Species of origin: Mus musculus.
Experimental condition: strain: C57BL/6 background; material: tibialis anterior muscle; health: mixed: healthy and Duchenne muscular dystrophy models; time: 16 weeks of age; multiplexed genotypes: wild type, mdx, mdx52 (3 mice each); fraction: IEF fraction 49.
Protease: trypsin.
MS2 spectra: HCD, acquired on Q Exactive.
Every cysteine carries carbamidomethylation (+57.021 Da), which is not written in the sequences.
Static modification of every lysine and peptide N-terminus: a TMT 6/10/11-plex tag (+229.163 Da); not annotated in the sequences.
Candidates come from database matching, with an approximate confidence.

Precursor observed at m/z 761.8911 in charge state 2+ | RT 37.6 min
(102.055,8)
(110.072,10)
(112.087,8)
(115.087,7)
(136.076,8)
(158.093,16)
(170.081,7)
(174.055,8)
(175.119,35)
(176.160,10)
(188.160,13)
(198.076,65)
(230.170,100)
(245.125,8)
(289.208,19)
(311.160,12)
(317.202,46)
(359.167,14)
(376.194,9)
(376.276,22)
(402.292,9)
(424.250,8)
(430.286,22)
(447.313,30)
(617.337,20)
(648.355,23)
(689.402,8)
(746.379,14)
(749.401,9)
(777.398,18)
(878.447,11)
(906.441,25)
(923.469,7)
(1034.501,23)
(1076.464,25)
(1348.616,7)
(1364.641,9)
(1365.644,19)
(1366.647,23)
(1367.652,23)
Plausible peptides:
1. SIW[Dioxidation]EEQINSR (fairly high, 90%)
Modified residues: dioxidation on W3; Molecular formula: C62[13C]4H104N17[15N]O23; Calculated monoisotopic mass: 1521.7626 Da; Organism: Mus musculus; Precursor neutral mass: 1521.768 Da; Residues the ladder does not order: N8-S9
Marked peaks:
  230.170 intact tag
  317.202 b1
  175.119 y1
  1076.464 y8-NH3
  906.441 b5
  1034.501 b6
  648.355 b3
  430.286 b2
  617.337 y5
  289.208 a1
  777.398 b4
  158.093 y1-NH3
  746.379 y6
  359.167 y3-NH3
  878.447 a5
  402.292 a2
  749.401 a4
  376.194 y3
  102.055 imm E
  112.087 imm R-NH3
  245.125 y2-NH3